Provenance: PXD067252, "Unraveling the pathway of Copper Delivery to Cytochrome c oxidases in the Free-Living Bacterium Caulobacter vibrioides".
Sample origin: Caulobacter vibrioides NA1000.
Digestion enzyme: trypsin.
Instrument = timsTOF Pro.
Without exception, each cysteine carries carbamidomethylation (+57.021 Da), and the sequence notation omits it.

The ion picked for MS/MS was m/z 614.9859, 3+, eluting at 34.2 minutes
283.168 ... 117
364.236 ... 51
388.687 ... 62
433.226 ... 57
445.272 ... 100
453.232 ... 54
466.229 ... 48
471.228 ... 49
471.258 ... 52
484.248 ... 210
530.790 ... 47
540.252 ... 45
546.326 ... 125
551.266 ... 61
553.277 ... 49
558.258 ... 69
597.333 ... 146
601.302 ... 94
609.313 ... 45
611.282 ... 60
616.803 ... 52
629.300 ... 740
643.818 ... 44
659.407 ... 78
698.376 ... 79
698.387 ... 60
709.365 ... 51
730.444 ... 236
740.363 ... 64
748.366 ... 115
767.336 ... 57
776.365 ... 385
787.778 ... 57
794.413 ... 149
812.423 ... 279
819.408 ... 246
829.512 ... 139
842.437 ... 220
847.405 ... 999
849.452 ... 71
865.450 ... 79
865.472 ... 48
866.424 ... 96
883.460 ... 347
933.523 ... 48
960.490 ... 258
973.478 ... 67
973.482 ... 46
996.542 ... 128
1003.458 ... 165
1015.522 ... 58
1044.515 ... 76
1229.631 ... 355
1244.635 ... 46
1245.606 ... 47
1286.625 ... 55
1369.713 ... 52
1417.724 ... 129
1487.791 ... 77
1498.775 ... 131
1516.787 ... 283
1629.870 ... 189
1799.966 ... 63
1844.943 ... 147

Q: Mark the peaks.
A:
388.687  b7 2+
433.226  y8-H2O 2+
471.228  b4
484.248  y4
540.252  b5-H2O
558.258  b5
597.333  y5
601.302  a6
609.313  prec-NH3 3+
611.282  b6-H2O
629.300  b6
698.387  y6
748.366  a7
776.365  b7
794.413  y7-H2O
812.423  y7
819.408  a8
847.405  b8
865.450  y8-H2O
866.424  y8-NH3
883.460  y8
960.490  b9
996.542  y9

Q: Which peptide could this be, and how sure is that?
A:
- RQADSAFALANTIAEHK | very strong

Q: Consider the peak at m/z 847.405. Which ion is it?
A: Peak at m/z 847.405, assigned b8: the first 8 residues (RQADSAFA), charge 1+.

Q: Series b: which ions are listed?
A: b4, b5, b6, b7, b8 and b9.

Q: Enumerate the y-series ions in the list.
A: y4, y5, y6, y7, y8 and y9.

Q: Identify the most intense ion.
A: It is b8 at m/z 847.405: the first 8 residues (RQADSAFA), charge 1+.